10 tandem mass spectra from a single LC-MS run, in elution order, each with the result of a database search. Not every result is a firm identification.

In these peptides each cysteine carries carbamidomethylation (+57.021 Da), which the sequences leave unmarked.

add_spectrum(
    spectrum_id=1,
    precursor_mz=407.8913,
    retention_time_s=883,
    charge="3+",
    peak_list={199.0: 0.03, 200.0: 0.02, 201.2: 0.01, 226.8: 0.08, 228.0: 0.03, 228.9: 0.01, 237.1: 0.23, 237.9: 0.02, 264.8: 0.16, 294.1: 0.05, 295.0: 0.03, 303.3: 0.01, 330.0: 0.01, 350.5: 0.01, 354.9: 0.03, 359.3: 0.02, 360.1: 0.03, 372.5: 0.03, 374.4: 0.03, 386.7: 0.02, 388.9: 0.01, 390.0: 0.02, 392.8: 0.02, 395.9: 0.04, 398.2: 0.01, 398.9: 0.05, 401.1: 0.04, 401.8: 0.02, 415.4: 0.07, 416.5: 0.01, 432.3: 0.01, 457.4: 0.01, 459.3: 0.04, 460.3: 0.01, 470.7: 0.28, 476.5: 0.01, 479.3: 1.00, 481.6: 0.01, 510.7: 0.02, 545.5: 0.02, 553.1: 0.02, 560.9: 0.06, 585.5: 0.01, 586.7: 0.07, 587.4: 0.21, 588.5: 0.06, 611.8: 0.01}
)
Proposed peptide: TYQGNIIEKR (confidence 0.99)
Monoisotopic mass: 1220.6513 Da | Cleavages seen: 3 of 9 | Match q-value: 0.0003
Labelled peaks: {"y8 2+": 479.3, "y8-NH3 2+ or y8-H2O 2+": 470.7, "a2": 237.1, "y9 2+": 560.9, "y4": 545.5}

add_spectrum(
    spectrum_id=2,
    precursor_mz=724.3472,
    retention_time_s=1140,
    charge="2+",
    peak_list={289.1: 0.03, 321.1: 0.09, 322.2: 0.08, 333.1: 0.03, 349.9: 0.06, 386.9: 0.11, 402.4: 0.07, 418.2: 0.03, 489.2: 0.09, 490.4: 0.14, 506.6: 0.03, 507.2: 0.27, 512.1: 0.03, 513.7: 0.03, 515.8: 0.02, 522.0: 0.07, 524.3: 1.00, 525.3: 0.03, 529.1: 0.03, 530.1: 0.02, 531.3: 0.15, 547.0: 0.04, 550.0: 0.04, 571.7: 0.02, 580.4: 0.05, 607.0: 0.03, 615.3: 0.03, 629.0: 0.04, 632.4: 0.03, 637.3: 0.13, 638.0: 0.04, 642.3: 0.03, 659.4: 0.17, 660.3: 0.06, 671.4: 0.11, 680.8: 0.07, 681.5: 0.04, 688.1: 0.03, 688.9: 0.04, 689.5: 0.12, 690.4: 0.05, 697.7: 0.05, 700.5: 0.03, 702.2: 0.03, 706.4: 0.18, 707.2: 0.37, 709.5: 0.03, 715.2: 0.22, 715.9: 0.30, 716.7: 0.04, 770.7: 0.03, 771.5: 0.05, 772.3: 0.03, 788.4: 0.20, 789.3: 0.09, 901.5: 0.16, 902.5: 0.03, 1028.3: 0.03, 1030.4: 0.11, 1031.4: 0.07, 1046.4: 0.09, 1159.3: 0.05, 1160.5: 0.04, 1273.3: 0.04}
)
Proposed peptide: LSDACIVTSDNPR (confidence 0.90)
Monoisotopic mass: 1446.6773 Da | Cleavages seen: 4 of 12 | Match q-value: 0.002
Labelled peaks: {"parent-H2O 2+": 715.2, "y7": 788.4, "y8": 901.5, "y9 2+": 531.3, "y6": 689.5, "y6-H2O": 671.4, "y7 13C": 789.3, "y6 13C": 690.4, "y8 13C": 902.5, "b5-H2O": 529.1, "b6-H2O": 642.3, "a6": 632.4}

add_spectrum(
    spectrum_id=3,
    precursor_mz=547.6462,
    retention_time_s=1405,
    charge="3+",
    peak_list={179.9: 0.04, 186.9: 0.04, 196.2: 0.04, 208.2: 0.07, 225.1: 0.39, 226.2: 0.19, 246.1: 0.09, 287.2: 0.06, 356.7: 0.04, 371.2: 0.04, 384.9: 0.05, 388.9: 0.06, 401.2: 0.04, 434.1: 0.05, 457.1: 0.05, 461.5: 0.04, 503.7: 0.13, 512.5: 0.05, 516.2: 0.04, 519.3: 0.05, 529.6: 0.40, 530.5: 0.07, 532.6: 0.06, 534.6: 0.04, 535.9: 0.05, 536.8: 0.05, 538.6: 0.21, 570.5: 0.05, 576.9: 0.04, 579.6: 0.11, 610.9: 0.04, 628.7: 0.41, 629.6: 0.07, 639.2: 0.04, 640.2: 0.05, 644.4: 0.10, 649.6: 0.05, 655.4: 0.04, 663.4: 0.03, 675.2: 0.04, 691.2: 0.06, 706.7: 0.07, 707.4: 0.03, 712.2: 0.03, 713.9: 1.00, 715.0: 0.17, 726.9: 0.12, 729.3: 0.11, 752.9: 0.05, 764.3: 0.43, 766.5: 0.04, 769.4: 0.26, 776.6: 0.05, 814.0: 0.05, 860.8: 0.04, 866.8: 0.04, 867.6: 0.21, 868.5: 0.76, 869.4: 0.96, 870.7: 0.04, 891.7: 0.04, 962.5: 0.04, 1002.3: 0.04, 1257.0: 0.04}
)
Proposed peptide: ITGIVVGGPADKSGELK (confidence 0.50); alternatively ITGIVVGGPADKSGEIK (confidence 0.50)
Mass alone cannot separate the I and L versions.
Labelled peaks for the first candidate: {"y15 2+": 713.9, "y16 2+": 764.3, "y13 2+": 628.7, "y11 2+": 529.6, "y12 2+": 579.6, "y6-NH3": 644.4, "y3-H2O": 371.2, "b11-H2O": 962.5}

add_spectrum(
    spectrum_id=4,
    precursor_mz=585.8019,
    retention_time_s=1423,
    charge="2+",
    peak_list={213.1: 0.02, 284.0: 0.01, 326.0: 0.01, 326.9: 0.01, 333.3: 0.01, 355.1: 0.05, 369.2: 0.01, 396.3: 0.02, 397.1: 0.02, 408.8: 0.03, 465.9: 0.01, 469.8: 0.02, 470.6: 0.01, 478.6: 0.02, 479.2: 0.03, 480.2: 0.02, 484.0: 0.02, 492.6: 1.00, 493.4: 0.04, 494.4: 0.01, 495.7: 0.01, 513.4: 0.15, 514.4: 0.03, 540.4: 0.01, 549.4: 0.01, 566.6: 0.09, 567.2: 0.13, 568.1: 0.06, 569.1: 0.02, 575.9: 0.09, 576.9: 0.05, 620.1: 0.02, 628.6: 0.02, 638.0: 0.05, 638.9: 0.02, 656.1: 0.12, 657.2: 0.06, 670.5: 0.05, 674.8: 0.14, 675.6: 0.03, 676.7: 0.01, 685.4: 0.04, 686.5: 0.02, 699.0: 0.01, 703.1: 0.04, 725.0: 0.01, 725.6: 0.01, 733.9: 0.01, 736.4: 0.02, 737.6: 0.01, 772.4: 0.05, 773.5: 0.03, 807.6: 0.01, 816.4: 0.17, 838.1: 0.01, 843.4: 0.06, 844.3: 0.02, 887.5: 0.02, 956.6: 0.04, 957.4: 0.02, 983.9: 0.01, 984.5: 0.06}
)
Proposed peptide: GEPAPCILTGR (confidence 0.99)
Monoisotopic mass: 1169.5863 Da | Cleavages seen: 3 of 10 | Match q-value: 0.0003
Labelled peaks: {"y9 2+": 492.6, "y7": 816.4, "y9": 984.5, "b4": 355.1, "y7 2+": 408.8, "y8": 887.5}

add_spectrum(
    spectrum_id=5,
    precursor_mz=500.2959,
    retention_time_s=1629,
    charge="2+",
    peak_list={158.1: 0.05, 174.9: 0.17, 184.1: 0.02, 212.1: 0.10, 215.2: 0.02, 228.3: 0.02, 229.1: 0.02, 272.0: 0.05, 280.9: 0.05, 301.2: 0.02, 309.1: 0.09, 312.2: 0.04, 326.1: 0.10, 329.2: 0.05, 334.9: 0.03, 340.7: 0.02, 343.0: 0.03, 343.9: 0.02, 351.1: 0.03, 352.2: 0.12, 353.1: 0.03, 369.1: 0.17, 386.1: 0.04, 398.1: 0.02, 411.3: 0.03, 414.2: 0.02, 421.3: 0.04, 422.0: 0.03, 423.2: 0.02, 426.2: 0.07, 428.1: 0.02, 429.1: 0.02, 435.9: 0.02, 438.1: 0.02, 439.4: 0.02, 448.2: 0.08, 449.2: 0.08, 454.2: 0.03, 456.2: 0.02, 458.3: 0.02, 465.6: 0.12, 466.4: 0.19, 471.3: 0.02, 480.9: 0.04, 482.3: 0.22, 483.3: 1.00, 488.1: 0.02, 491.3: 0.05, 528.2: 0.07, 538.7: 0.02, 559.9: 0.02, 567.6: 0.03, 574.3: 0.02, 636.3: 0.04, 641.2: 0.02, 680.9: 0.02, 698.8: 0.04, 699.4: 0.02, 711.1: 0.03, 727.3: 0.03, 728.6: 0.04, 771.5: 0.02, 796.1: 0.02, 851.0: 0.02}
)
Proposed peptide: SALSIGGLPGK (confidence 0.90)
Monoisotopic mass: 998.5760 Da | Cleavages seen: 3 of 10 | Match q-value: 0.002
Labelled peaks: {"y6": 528.2, "b3": 272.0, "b8": 699.4, "y3": 301.2}

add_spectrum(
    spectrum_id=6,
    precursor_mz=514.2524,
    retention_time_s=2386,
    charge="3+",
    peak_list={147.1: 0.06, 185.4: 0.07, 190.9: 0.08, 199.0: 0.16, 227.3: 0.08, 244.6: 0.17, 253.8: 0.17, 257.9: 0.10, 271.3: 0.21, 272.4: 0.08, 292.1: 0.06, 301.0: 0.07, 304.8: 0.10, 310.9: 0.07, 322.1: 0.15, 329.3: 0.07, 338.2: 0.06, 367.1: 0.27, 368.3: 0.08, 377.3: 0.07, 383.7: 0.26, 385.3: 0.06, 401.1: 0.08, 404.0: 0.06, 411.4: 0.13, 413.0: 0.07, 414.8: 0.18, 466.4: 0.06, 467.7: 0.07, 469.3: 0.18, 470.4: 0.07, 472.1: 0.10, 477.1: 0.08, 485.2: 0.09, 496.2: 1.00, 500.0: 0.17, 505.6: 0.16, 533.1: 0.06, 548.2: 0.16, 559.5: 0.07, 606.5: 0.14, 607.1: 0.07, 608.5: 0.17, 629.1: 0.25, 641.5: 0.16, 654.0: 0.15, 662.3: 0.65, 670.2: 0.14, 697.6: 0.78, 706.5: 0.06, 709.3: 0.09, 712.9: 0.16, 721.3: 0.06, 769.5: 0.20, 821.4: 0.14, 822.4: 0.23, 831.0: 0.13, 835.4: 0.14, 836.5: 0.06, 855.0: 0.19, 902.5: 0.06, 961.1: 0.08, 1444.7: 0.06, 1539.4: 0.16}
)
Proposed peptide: FAMKLDDLDDVMK (confidence 0.99)
Monoisotopic mass: 1539.7313 Da | Cleavages seen: 7 of 12 | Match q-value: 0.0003
Labelled peaks: {"y12 2+": 697.6, "y11 2+": 662.3, "a3": 322.1, "y7": 835.4, "b7": 821.4, "b7 2+": 411.4, "b8 2+": 467.7, "y3": 377.3, "y5": 607.1, "y1": 147.1, "y7 13C": 836.5, "b6": 706.5}

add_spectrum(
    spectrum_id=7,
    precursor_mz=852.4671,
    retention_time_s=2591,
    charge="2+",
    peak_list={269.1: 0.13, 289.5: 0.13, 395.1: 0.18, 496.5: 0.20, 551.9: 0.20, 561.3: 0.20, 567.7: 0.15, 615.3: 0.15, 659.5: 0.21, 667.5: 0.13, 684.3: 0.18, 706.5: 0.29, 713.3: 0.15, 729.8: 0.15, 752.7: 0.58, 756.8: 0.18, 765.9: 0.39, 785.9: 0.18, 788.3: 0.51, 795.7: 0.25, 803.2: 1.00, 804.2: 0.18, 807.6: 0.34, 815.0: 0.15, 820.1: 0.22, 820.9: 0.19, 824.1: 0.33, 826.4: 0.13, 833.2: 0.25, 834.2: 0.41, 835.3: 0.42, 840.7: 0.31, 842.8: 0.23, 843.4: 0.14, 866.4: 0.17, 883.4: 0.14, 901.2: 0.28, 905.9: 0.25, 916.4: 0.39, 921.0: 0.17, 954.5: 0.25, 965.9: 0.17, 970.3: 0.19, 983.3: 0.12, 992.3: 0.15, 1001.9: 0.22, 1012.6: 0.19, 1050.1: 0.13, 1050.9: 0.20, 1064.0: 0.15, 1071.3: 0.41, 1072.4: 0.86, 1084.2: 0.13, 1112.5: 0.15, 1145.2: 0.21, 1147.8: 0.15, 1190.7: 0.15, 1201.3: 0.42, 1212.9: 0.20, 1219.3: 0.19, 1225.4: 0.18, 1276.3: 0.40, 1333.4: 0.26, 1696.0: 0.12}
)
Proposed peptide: SNLIGM[Oxidation]GVLPLNFANK (confidence 0.90)
Monoisotopic mass: 1702.9076 Da | Cleavages seen: 6 of 15 | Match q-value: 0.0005
Labelled peaks: {"y7": 803.2, "y10": 1072.4, "b8": 788.3, "y12": 1276.3, "y8": 916.4, "b9": 901.2, "a10": 970.3, "y11": 1219.3, "b12": 1225.4, "y7 13C": 804.2, "parent-H2O 2+": 843.4, "b9-H2O": 883.4}

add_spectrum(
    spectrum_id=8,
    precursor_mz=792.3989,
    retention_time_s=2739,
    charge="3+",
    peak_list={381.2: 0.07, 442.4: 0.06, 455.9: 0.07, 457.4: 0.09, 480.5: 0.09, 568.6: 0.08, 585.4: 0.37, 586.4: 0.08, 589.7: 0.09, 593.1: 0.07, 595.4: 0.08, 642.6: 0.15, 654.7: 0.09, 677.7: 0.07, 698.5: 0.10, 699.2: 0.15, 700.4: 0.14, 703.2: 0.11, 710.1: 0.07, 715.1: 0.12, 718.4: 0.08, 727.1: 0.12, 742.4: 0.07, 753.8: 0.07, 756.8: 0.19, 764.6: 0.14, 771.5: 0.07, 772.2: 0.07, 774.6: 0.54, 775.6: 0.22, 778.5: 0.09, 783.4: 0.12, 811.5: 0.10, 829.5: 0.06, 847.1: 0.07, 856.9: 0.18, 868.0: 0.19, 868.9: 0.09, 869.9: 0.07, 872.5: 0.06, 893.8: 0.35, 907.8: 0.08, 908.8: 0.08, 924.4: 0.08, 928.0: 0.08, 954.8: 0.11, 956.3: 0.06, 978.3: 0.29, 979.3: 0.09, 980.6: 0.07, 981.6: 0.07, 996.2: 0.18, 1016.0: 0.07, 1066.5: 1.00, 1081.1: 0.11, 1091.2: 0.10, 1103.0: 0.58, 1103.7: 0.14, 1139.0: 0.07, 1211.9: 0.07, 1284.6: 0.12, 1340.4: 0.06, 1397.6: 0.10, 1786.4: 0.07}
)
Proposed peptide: VADVDDELAEKVLMEEPFTPK (confidence 0.99)
Monoisotopic mass: 2374.1614 Da | Cleavages seen: 12 of 20 | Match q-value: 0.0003
Labelled peaks: {"b19 2+": 1066.5, "y19 2+": 1103.0, "b16 2+": 893.8, "y8": 978.3, "y17 2+": 996.2, "b12 2+": 642.6, "b13 2+": 699.2, "b14 2+": 764.6, "y12-H2O 2+": 715.1, "b12": 1284.6, "y9": 1091.2, "b13": 1397.6, "y8 13C": 979.3, "b9": 928.0, "y6": 718.4, "b18 2+": 1016.0, "y20 2+": 1139.0, "b16": 1786.4, "b11 2+": 593.1, "y7": 847.1, "b15 2+": 829.5}

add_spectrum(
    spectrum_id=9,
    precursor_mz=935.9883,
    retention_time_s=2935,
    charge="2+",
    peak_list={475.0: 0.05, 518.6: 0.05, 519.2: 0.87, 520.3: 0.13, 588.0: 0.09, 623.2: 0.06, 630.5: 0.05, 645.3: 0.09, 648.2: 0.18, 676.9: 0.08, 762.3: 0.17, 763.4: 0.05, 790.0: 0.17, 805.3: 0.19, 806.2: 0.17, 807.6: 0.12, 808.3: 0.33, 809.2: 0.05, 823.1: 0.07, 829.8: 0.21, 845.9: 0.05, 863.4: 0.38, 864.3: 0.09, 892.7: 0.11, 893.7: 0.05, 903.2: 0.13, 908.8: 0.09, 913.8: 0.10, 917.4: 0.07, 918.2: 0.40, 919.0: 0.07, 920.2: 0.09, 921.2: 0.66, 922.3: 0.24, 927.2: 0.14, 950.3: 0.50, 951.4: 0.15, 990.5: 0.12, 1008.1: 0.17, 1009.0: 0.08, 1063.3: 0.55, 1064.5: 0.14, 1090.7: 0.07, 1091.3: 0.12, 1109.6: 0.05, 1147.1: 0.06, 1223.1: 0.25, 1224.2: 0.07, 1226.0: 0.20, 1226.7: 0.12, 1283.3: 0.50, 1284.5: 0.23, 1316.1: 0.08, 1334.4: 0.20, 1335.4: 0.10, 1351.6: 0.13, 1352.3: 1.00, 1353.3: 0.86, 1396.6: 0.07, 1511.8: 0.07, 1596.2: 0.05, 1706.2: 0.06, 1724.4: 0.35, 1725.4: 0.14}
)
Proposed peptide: VLFDLGYLSTNEPFQK (confidence 0.99)
Monoisotopic mass: 1869.9513 Da | Cleavages seen: 11 of 15 | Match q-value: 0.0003
Labelled peaks: {"b12": 1352.3, "y4": 519.2, "b12 13C": 1353.3, "b8": 921.2, "y9": 1063.3, "y11": 1283.3, "y8": 950.3, "y7": 863.4, "b15": 1724.4, "b7": 808.3, "b8 13C": 922.3, "y11 13C": 1284.5, "y14 2+": 829.8, "b12-H2O": 1334.4, "y5": 648.2, "y6": 762.3, "y8 13C": 951.4, "y9 13C": 1064.5, "b15 13C": 1725.4, "b8-H2O": 903.2, "y4 13C": 520.3, "b10-H2O": 1091.3, "b9-H2O": 990.5, "y10": 1226.7, "b12-H2O 13C": 1335.4, "y7 13C": 864.3, "b6": 645.3, "b5": 588.0, "y12": 1396.6, "b4": 475.0, "b7 13C": 809.2, "y6 13C": 763.4, "b10": 1109.6}

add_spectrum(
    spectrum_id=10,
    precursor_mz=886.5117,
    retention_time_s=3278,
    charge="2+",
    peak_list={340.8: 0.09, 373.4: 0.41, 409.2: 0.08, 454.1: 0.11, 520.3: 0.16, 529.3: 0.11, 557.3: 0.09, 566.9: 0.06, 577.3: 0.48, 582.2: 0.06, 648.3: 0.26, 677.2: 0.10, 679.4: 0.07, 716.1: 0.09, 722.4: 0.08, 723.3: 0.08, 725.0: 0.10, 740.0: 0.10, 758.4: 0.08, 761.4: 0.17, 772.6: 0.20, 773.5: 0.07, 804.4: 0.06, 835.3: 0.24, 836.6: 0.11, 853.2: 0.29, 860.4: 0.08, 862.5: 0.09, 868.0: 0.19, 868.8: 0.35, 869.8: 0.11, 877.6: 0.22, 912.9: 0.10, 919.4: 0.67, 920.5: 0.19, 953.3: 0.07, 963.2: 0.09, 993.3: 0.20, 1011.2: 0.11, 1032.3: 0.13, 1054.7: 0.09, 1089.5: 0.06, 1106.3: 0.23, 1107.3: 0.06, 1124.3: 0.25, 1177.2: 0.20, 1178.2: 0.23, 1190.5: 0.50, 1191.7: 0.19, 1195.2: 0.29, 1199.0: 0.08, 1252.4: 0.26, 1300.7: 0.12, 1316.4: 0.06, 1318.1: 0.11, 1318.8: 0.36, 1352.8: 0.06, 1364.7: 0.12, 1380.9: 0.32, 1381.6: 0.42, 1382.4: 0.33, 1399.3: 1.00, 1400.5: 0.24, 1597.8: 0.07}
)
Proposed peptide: LNLIQGTLGTLAGFPTR (confidence 0.99)
Monoisotopic mass: 1770.9992 Da | Cleavages seen: 11 of 16 | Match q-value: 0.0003
Labelled peaks: {"y9": 919.4, "y12": 1190.5, "y5": 577.3, "b14-H2O": 1381.6, "y3": 373.4, "y13": 1318.8, "b8": 853.2, "y6": 648.3, "b13": 1252.4, "b11": 1124.3, "b8-H2O": 835.3, "parent-H2O 2+": 877.6, "b10-H2O": 993.3, "y9 13C": 920.5, "y7": 761.4, "y4": 520.3, "y10": 1032.3, "b10": 1011.2, "b4": 454.1, "y8": 862.5, "b7-H2O": 722.4, "b16": 1597.8, "b5": 582.2}

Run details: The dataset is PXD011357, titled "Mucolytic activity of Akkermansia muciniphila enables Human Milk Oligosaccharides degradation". The sample comes from Akkermansia muciniphila ATCC BAA-835. Sample details: strain: Muc T (ATCC BAA-835); material: cells; genotype: wild type; medium: basal medium with 0.5% purified mucin; time: 15 h. Enzyme: trypsin. The mass spectrometer used was LTQ Orbitrap, with CID as the fragmentation method. Expect fragment mass errors of up to 0.5 m/z.